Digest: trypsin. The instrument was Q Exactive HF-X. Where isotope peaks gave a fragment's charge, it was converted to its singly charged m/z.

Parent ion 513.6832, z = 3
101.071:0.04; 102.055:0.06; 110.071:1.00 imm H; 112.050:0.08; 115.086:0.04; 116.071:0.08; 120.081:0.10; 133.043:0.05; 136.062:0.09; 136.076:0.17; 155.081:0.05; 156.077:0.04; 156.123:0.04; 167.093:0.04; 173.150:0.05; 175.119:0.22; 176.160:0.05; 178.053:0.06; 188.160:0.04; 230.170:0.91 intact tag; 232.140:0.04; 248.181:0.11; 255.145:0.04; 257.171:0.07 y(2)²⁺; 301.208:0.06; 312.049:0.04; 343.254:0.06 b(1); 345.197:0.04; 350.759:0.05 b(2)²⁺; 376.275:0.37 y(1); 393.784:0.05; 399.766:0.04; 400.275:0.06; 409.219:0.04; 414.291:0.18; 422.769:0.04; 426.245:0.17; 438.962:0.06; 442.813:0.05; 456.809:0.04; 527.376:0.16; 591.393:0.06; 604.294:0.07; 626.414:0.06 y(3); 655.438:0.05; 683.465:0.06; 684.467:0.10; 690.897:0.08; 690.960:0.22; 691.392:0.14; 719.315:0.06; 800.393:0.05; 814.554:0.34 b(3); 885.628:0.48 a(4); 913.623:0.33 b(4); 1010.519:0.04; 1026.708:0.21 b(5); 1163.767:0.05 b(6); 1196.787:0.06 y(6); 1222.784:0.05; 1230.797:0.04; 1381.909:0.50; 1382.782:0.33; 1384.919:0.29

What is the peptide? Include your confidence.
(tmt)-LK(tmt)NVIHK(tmt)
Estimated confidence: very high, 99%

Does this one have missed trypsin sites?
Number missed: 1, directly after K2.